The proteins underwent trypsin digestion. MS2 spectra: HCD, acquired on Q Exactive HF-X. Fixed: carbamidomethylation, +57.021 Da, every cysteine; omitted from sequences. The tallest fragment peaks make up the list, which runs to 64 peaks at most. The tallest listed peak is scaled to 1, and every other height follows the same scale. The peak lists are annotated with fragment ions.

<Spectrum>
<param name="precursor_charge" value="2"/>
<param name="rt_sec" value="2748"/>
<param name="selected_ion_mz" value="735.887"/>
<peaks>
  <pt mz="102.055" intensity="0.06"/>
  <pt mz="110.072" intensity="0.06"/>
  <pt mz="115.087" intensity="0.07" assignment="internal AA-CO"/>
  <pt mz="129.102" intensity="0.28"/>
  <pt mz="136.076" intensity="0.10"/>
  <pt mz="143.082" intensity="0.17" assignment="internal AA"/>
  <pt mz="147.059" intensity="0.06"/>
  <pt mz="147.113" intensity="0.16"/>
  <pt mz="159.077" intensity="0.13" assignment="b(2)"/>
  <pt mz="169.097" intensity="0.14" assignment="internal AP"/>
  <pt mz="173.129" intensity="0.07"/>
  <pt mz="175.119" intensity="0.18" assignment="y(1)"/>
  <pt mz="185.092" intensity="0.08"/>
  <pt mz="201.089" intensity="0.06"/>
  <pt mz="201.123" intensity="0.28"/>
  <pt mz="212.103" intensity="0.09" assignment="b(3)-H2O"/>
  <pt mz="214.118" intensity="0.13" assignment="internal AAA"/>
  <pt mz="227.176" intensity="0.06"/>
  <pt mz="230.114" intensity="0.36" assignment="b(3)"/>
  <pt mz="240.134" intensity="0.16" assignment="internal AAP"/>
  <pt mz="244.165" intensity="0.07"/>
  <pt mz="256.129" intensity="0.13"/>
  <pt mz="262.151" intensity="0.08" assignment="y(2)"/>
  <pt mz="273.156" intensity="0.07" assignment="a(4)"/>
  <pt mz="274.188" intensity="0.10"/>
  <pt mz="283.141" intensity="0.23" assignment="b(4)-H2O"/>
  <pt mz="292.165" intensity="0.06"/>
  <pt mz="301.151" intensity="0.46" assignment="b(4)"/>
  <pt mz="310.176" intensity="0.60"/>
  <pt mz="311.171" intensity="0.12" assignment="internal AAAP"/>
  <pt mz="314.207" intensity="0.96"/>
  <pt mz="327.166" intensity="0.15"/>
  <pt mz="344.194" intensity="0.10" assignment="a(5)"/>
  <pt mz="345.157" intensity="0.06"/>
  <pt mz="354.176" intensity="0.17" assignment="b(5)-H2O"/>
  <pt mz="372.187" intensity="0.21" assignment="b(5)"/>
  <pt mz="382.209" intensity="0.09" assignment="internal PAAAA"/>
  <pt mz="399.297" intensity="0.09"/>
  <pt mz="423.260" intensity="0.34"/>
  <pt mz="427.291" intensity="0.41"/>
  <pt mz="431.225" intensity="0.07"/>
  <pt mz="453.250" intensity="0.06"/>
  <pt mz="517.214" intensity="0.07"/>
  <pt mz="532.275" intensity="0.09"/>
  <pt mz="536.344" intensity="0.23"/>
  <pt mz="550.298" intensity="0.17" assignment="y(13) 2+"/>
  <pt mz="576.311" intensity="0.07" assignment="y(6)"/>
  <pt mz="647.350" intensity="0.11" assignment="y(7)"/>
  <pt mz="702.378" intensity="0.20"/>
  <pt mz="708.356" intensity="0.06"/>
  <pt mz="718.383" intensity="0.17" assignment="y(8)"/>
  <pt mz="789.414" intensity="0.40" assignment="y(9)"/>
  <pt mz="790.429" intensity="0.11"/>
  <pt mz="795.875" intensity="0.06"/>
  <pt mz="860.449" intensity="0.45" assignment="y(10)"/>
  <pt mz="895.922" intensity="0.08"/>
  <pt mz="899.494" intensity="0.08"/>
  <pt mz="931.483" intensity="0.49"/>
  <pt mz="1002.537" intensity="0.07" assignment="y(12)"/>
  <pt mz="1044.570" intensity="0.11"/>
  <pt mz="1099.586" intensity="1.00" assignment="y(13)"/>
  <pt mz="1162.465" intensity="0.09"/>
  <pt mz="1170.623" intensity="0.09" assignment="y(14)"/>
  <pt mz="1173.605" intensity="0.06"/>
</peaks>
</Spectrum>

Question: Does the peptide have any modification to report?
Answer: No reportable modification.

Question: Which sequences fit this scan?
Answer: SAAAAPAAAAAAAAATSR 99%
Probably mixed in: GGSKTPDM[+15.9949]NEEIAASGIEEVR, charge 3, m/z 736.01; its peaks: 274.188 (y(2)), 431.225 (b(5)), 532.275 (y(4)), 702.378 (y(6)), 931.483 (y(9)), 1044.570 (y(10)), 1162.465 (b(11)), 1173.605 (y(11))